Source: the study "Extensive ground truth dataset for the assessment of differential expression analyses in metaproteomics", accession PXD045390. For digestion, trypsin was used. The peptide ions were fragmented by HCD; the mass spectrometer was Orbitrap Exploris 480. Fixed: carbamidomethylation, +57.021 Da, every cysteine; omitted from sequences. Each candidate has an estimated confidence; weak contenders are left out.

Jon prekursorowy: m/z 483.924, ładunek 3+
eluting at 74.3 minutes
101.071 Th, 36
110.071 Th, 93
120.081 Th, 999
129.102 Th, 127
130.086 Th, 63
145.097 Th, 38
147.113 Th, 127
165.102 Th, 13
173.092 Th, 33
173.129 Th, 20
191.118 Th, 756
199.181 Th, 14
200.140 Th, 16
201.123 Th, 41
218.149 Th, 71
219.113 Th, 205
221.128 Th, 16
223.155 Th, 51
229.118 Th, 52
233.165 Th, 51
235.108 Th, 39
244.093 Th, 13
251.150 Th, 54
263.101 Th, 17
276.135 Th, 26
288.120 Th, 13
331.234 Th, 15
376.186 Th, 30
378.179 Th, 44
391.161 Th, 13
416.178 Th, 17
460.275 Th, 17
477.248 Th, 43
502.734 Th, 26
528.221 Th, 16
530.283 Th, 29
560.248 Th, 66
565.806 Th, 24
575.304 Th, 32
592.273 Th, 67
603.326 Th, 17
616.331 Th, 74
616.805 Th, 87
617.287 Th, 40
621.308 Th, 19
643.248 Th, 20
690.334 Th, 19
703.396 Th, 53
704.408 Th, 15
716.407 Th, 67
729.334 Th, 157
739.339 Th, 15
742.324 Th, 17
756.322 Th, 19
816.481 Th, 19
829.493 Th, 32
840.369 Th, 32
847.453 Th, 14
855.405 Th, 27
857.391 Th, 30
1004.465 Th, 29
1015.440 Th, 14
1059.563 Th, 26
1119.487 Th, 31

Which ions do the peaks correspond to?
147.113: y1+ +K, 218.149: y2+ +A, 331.234: y3+ +L, 460.275: y4+ +E, 575.304: y5+ +D, 703.396: y6+ +K, 816.481: y7+ +L, 1059.563: y9+ +DQ, 530.283: y9++, 565.806: y10++ +A, 616.331: y11++ +T, 219.113: b2+ +AF, 616.805: b11++, 129.102: y1-H2O+, 130.086: y1-NH3+, 200.140: y2-H2O+, 201.123: y2-NH3+, 191.118: a2+, 145.097: internal TA-CO, 173.092: internal TA, 244.093: internal DQ, 288.120: internal TAD, 416.178: internal TADQ, 101.071: imm. Q, 120.081: imm. F

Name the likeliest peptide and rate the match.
{"AFTADQLKDELAK": "99%"}
Looks chimeric with: AFIDFQHDVCAK/3 at m/z 484.23, with 378.179: y3+, 477.248: y4+, 592.273: y5+, 729.334: y6+, 857.391: y7+, 1004.465: y8+, 1119.487: y9+